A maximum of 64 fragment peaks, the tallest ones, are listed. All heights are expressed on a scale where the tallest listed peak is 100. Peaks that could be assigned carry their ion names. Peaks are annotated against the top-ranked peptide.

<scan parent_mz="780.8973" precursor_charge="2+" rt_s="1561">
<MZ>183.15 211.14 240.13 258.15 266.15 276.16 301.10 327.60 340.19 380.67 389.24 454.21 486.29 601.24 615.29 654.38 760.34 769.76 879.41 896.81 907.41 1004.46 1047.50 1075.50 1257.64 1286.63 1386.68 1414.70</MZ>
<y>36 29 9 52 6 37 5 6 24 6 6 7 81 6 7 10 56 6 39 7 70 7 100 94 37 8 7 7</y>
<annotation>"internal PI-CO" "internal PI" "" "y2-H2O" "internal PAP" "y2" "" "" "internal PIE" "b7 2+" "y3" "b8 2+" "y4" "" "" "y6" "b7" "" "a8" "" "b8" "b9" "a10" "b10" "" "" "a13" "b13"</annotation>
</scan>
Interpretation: (+43.01)-C(+57.02)KVNSGAFPAPIEK
Chance of being right: 60%
Other contenders: n/a
Observed mass: 1559.780 Da

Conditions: For digestion, trypsin was used. Acquisition: HCD on Q Exactive.